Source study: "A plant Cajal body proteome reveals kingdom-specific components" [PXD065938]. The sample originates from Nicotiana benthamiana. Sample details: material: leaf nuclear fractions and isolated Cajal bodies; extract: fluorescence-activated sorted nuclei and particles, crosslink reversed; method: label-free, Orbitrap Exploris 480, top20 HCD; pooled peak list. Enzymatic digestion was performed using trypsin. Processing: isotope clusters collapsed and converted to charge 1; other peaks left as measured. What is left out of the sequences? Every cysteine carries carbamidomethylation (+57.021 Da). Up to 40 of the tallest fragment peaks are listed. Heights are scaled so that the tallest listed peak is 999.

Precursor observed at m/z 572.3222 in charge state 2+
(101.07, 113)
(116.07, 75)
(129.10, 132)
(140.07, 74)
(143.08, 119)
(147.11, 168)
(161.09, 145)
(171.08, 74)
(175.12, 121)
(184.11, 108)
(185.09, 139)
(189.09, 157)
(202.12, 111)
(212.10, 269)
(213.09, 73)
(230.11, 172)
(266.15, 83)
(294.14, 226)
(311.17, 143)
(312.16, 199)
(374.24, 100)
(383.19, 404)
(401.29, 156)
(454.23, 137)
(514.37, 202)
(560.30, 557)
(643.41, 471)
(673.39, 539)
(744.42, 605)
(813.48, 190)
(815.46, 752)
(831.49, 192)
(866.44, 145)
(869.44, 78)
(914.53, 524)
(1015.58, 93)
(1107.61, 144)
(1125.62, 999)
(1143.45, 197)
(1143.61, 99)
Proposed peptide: QTVAALGENIK
Estimated probability: 0.99
Other possibilities: nothing close
Modified residues: none
Calculated mass: 1142.6295 Da
Mass error: +0.3 ppm
Matched intensity: 58%
Neutral mass: 1142.630 Da
Order not shown by the fragments: G7-E8, N9-I10
Explained peaks: 101.07 [a1], 129.10 [y1-H2O], 143.08 [internal-AA], 147.11 [y1], 202.12 [a2], 212.10 [b2-H2O], 213.09 [b2-NH3], 230.11 [b2], 311.17 [b3-H2O], 312.16 [b3-NH3], 374.24 [y3], 383.19 [b4-NH3], 454.23 [b5-NH3], 560.30 [y5], 673.39 [y6], 744.42 [y7], 815.46 [y8], 866.44 [b9-H2O], 914.53 [y9], 1015.58 [y10]